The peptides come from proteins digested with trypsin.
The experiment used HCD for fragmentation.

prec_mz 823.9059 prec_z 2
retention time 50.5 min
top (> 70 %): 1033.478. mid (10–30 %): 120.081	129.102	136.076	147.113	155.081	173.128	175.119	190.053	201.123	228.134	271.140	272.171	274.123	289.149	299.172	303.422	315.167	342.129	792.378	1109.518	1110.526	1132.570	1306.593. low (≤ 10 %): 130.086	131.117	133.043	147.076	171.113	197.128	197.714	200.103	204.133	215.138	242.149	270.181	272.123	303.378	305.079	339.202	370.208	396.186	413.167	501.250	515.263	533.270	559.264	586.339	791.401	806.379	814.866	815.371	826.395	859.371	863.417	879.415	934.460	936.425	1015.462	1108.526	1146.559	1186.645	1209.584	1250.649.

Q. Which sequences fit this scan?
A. VGLAC[Carbamidomethyl]LPGSSGQ[Deamidated]VSEGK - 0.90

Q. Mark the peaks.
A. y1+ (147.113), y2+ (204.133), y8+ (792.378), y9+ (879.415), y10+ (936.425), y11+ (1033.478), y12+ (1146.559), y13+ (1306.593), b3+ (270.181), b5+ (501.250), y1-NH3+ (130.086), y3-H2O+ (315.167), y11-H2O+ (1015.462), b12-H2O+ (1110.526), b13-H2O+ (1209.584), a2+ (129.102), internal GLA (242.149), imm C(cam) (133.043)

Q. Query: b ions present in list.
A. b3 and b5.

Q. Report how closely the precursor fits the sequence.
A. From the calculated m/z, 823.9063, an error of -0.5 ppm follows.